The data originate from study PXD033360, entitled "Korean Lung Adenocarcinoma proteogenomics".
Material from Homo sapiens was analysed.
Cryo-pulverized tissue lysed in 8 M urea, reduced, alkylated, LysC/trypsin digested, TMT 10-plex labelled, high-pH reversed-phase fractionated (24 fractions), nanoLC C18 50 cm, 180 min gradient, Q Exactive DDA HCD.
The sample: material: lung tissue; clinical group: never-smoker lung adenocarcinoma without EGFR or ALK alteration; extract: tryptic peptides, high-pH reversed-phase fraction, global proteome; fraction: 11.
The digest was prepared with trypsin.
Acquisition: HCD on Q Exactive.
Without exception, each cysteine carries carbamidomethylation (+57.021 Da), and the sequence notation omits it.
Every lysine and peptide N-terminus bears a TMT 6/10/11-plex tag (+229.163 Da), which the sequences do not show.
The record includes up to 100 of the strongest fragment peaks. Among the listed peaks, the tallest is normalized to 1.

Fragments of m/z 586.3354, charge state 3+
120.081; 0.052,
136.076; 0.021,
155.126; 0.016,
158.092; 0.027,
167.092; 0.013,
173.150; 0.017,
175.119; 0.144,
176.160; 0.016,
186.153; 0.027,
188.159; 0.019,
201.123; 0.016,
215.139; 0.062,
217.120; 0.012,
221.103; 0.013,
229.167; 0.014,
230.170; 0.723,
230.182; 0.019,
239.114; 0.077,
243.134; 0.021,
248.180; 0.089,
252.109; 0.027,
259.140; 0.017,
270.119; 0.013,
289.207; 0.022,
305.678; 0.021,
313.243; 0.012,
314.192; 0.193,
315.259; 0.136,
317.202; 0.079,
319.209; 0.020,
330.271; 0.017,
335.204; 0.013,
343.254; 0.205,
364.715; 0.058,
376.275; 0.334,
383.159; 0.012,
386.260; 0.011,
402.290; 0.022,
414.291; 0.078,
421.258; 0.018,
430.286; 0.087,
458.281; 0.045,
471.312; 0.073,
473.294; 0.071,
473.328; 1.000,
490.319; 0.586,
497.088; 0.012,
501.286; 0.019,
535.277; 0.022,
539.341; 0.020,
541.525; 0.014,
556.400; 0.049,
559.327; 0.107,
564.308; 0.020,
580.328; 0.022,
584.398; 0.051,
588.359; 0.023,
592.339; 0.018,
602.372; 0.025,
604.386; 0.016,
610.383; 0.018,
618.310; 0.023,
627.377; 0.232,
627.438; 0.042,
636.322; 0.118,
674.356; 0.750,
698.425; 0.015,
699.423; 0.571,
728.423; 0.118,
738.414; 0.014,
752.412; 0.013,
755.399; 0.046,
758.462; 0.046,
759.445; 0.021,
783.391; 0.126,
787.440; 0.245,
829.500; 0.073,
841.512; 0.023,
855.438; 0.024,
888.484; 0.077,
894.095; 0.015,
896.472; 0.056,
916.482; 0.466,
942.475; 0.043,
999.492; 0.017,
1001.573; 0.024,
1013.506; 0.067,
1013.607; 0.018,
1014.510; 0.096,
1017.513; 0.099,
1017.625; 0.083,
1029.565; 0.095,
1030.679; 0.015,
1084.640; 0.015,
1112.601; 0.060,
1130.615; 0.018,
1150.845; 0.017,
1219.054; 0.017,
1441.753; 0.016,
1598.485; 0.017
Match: SLEDLQ(+0.98)LTHNK
Probability: 99%
Elemental formula: C71[13C]8H131N17[15N]2O25
Explained intensity: 53%
Bond coverage: 10 of 10
Protein's organism: Homo sapiens
Precursor neutral mass: 1755.984 Da
Residues whose order the peaks leave open: none
Assignments: {"215.139": "int. LT", "221.103": "int. TH-H2O", "230.170": "cleaved tag", "239.114": "int. TH", "243.134": "int. LE", "252.109": "int. HN", "289.207": "a1", "305.678": "y3-NH3²⁺", "314.192": "y3²⁺", "317.202": "b1", "364.715": "y4²⁺", "376.275": "y1", "402.290": "a2", "421.258": "y5²⁺", "430.286": "b2", "473.294": "y2-NH3", "490.319": "y2", "559.327": "b3", "580.328": "p-H2O³⁺", "627.377": "y3", "674.356": "b4", "728.423": "y4", "759.445": "a5", "787.440": "b5", "841.512": "y5", "888.484": "a6", "916.482": "b6", "1001.573": "a7", "1029.565": "b7", "1112.601": "b8-H2O", "1130.615": "b8"}